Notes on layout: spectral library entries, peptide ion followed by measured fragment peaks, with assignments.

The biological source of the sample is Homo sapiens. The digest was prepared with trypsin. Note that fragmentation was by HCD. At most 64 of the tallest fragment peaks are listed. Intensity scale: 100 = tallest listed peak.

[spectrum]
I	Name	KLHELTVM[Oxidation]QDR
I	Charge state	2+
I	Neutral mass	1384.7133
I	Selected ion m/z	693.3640
#peak_mz|Relative intensity|assignment
129.10|50|
166.06|8|
175.12|53|y1+
197.17|8|
212.14|8|
221.14|12|
224.18|14|b2-H2O+
234.12|9|
239.11|18|
242.19|10|b2+
244.17|6|
249.10|17|
251.15|25|
267.11|49|
276.14|10|
304.13|8|
332.23|7|
351.25|8|a3+
361.23|20|b3-H2O+
362.18|17|internal LHE-H2O
379.24|28|b3+
380.19|28|internal LHE
401.18|11|y3-NH3+
408.19|12|
418.21|8|y3+
429.28|9|
444.19|6|
501.24|14|y4-CH4SO+
506.24|8|
508.29|15|b4+
522.76|11|
540.78|67|y9-CH4SO++
565.24|10|y4+
572.77|75|y9++
587.32|9|
593.38|7|a5+
597.32|8|
600.31|18|y5-CH4SO+
621.37|11|b5+
629.28|14|
629.33|9|
630.33|11|
642.32|8|
661.37|39|precursor-CH4SO++
664.31|9|y5+
677.30|8|
678.34|7|
678.67|16|
701.36|46|y6-CH4SO+
722.42|7|b6+
765.35|30|y6+
793.50|10|
814.44|84|y7-CH4SO+
878.44|51|y7+
906.44|7|
925.48|9|
943.48|100|y8-CH4SO+
989.48|7|y8-H2O+
1007.48|52|y8+
1080.54|37|y9-CH4SO+
1109.59|6|
1110.59|11|
1144.54|14|y9+
1193.63|14|y10-CH4SO+
Certainty: 0.99